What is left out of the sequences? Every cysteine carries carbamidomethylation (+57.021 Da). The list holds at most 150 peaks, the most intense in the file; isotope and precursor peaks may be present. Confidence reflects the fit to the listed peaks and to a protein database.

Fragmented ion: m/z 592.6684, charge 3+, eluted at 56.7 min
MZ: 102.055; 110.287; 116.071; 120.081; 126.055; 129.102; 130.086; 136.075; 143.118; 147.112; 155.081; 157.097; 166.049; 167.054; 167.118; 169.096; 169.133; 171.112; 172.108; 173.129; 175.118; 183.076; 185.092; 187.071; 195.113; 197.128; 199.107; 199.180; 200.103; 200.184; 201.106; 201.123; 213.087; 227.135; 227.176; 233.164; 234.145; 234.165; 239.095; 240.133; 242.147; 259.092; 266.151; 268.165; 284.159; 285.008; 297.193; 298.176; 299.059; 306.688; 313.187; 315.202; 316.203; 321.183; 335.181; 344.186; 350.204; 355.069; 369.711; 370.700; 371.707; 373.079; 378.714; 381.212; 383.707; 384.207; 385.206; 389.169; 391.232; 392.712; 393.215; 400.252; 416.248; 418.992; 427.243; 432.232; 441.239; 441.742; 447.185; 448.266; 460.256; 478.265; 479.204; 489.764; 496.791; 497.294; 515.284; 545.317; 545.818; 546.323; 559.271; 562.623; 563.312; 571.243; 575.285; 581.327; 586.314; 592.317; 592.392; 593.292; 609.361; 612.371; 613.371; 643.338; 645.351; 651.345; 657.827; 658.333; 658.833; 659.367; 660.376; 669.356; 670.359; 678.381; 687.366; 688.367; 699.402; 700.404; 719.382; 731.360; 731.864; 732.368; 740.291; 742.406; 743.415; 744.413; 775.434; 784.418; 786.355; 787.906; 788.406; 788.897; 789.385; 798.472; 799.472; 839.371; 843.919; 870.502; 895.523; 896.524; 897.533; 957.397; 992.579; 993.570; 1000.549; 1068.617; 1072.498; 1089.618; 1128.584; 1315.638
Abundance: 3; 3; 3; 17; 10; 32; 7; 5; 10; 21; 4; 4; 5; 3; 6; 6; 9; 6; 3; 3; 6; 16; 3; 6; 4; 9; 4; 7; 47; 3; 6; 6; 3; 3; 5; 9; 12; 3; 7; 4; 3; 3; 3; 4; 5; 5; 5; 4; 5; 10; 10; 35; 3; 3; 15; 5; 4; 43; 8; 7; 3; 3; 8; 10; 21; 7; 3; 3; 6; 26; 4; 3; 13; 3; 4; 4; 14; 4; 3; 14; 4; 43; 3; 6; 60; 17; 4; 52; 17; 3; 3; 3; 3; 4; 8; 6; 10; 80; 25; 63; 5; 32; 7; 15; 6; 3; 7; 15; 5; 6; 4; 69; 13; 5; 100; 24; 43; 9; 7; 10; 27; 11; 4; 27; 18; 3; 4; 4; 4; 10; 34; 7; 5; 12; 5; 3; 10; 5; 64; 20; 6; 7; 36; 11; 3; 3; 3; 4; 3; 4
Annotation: 147.112 y1 +K, 315.202 y3 +PA, 416.248 y4 +T, 612.371 y6 +PV, 306.688 y6^2, 699.402 y7 +S, 350.204 y7^2, 798.472 y8 +V, 895.523 y9 +P, 448.266 y9^2, 992.579 y10 +P, 496.791 y10^2, 1089.618 y11 +P, 545.317 y11^2, 400.252 b4, 515.284 b5 +D, 586.314 b6 +A, 687.366 b7 +T, 344.186 b7^2, 784.418 b8 +P, 392.712 b8^2, 441.239 b9^2 +P, 489.764 b10^2 +P, 129.102 y1-18, 130.086 y1-17, 201.123 y2-17, 297.193 y3-18, 298.176 y3-17, 169.096 b2-17, 669.356 b7-18, 335.181 b7-18^2, 383.707 b8-18^2, 432.232 b9-18^2, 659.367 a7, 143.118 internal GL-28, 157.097 internal SP-28, 167.118 internal PP-28, 169.133 internal PV-28, 171.112 internal GL, 185.092 internal SP, 187.071 internal DA, 195.113 internal PP, 197.128 internal PV, 199.107 internal TP, 266.151 internal PVS-18, 284.159 internal PVS, 381.212 internal PPVS, 385.206 internal SPVT, 389.169 internal TDAT, 391.232 internal PPPV, 393.215 internal TPPP, 478.265 internal PPPVS, 581.327 internal PVSPVT, 316.203 y3 M+1, 384.207 b8-18^2 M+1, 441.742 b9^2 M+1, 497.294 y10^2 M+1, 545.818 y11^2 M+1, 546.323 y11^2 M+2, 613.371 y6 M+1, 660.376 a7 M+1, 670.359 b7-18 M+1, 688.367 b7 M+1, 700.404 y7 M+1, 799.472 y8 M+1, 896.524 y9 M+1, 897.533 y9 M+2
Peptide candidates:
* KGLTDATPPPVSPVTPAK (99%)
Formula: C80H134N20O25; Error: +0.3 ppm; Cleavages seen: 12 of 17; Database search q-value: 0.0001; Neutral mass: 1774.983 Da; Order not shown by the fragments: K1-T4, P13-V14, P16-A17

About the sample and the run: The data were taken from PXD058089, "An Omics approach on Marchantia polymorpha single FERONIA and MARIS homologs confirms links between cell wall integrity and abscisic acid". The analysed material came from Marchantia polymorpha. Sample conditions: run type: fraction series; material: thallus with rhizoids; pooled conditions: Tak-1, Tak-2, Mpfer-1, Mpmri-1; extract: strong cation exchange fractionation; fraction: SCX fraction 6. Digestion protease: trypsin. Spectra were acquired by HCD fragmentation; the instrument was Q Exactive Plus.